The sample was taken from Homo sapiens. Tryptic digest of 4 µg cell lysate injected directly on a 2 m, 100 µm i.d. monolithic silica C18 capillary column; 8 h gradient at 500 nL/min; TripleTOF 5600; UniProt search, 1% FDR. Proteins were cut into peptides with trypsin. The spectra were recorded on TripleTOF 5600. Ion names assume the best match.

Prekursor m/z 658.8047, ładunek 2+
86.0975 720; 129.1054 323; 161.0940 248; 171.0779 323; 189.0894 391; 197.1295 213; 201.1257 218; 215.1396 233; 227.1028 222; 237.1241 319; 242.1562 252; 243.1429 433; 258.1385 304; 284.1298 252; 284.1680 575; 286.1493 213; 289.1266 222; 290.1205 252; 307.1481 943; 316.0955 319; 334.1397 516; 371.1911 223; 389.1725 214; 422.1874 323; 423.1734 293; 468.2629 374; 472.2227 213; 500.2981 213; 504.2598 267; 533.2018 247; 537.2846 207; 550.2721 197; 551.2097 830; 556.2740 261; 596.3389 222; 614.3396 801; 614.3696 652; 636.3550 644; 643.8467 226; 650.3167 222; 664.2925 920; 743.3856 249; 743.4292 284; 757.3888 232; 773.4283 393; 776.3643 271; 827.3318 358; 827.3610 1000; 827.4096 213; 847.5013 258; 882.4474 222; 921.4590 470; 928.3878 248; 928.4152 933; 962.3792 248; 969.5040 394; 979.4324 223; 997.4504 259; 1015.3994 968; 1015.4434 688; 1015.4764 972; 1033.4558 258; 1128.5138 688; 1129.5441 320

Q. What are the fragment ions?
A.
mz,ion
307.1481,y2 +C[Carbamidomethyl]K
551.2097,y4 +ED
664.2925,y5 +L
827.3610,y6 +Y
928.4152,y7 +T
1015.4434,y8 +S
1128.5138,y9 +L
189.0894,b2 +ST
290.1205,y2-NH3
533.2018,y4-H2O
171.0779,b2-H2O
371.1911,b4-H2O
161.0940,a2
86.0975,imm(L/I)

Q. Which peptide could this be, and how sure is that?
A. STLSTYLEDC[Carbamidomethyl]K
Reliability: very strong

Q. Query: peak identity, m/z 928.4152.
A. Ion: y7. m/z: 928.4152. Corresponds to the last 7 residues (TYLEDCK), charge 1+.

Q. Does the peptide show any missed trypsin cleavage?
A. None present.

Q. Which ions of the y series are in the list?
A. y2, y4, y5, y6, y7, y8 and y9.